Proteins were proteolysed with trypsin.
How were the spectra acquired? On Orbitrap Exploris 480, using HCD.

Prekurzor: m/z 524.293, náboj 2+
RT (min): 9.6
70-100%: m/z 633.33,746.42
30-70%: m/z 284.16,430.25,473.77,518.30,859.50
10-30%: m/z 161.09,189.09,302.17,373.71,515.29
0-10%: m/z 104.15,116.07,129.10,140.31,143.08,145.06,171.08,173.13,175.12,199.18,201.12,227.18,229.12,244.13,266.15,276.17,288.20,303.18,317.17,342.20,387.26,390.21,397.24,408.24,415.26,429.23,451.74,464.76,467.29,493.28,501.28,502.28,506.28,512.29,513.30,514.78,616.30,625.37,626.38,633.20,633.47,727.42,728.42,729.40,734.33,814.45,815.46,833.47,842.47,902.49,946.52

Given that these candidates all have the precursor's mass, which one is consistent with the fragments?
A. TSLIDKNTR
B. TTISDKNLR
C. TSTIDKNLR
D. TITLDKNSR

Chosen: A (TSLIDKNTR).

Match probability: 99%
Annotation:
* 161.09 = a2
* 171.08 = b2-H2O
* 173.13 = int. SL-CO
* 175.12 = y1
* 189.09 = b2
* 199.18 = int. LI-CO
* 201.12 = int. SL
* 227.18 = int. LI
* 229.12 = int. ID
* 244.13 = int. DK
* 276.17 = y2
* 284.16 = b3-H2O
* 302.17 = b3
* 317.17 = y5 2+
* 342.20 = int. LID
* 373.71 = y6 2+
* 387.26 = a4
* 390.21 = y3
* 397.24 = b4-H2O
* 415.26 = b4
* 430.25 = y7 2+
* 464.76 = y8-H2O 2+
* 473.77 = y8 2+
* 501.28 = y4-NH3
* 515.29 = p-H2O 2+
* 518.30 = y4
* 616.30 = y5-NH3
* 633.33 = y5
* 729.40 = y6-NH3
* 746.42 = y6
* 842.47 = y7-NH3
* 859.50 = y7
* 946.52 = y8